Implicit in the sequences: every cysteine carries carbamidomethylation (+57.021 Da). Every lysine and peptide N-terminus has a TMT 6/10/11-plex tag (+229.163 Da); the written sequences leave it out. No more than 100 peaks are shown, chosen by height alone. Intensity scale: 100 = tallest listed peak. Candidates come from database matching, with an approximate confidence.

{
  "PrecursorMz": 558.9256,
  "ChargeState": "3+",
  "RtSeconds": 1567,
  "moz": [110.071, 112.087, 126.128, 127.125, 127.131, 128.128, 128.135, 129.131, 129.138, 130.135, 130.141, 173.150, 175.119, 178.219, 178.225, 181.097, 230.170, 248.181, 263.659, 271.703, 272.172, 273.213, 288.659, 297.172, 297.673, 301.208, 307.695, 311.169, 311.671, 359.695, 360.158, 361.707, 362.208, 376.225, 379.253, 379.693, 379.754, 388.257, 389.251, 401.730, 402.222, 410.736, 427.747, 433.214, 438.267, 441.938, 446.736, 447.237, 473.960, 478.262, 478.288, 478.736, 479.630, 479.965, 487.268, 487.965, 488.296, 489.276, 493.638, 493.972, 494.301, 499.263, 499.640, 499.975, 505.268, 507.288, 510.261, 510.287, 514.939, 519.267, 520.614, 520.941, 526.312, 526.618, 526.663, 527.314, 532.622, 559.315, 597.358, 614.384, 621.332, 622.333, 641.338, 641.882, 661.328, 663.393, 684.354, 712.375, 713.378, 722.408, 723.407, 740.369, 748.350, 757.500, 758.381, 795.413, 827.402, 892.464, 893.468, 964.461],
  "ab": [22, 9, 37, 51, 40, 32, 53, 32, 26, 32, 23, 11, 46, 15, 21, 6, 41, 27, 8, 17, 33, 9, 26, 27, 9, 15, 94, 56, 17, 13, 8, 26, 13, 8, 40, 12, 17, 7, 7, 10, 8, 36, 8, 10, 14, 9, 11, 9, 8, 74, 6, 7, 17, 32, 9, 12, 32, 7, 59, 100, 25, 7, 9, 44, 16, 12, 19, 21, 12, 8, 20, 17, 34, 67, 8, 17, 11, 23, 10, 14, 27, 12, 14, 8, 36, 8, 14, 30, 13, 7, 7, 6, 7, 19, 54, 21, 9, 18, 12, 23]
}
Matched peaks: 175.119: y1, 389.251: y3, 526.312: y4, 263.659: y4^2+, 641.338: y5, 712.375: y6, 478.736: y8^2+, 301.208: b1, 438.267: b2, 360.158: b4^2+, 795.413: y7-64, 892.464: y8-64, 446.736: y8-64^2+, 507.288: b3-98, 621.332: b4-98, 311.169: b4-98^2+, 359.695: b5-98^2+, 433.214: b6-98^2+, 273.213: a1, 110.071: imm. H, 112.087: imm. R-17, 230.170: cleaved tag, 126.128: tag reporter, 127.125: tag reporter, 127.131: tag reporter, 128.128: tag reporter, 128.135: tag reporter, 129.131: tag reporter, 129.138: tag reporter, 130.135: tag reporter, 130.141: tag reporter, 311.671: b4-98^2+ isotope, 447.237: y8-64^2+ isotope, 527.314: y4 isotope, 622.333: b4-98 isotope, 713.378: y6 isotope, 893.468: y8-64 isotope
Best candidate: AHS[Phospho]NPM[Oxidation]ADHTLR
P(correct): 0.99
Elemental formula: C63[13C]4H109N21[15N]O24PS
Precursor error: +0.1 ppm
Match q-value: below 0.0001
Protein: tRNA (guanine-N(7)-)-methyltransferase (Mettl1, Q9Z120)
Protein positions: 19-30
Protein's organism: Mus musculus
Measured neutral mass: 1673.755 Da
Residues whose order the peaks leave open: S3-N4, P5-M6, T10-L11

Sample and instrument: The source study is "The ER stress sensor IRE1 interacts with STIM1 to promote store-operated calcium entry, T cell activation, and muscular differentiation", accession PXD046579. In terms of species, the sample is from Mus musculus. Phosphoproteomic comparison of IRE1 knockout mouse embryonic fibroblasts with knockout cells re-expressing HA-tagged IRE1, grown in 25 mM glucose medium. Biological replicates of both genotypes were TMT-labelled, pooled and analysed in a single multiplexed run after phosphopeptide enrichment. Sample details: strain: mouse embryonic fibroblasts; material: cells; medium: 25 mM glucose medium; extract: Fe-NTA phosphopeptide enrichment; mixed genotypes: IRE1 knockout and IRE1 knockout with IRE1-HA re-expression. Digestion of the proteins employed trypsin. Instrument: Orbitrap Fusion Lumos (fragmentation by HCD).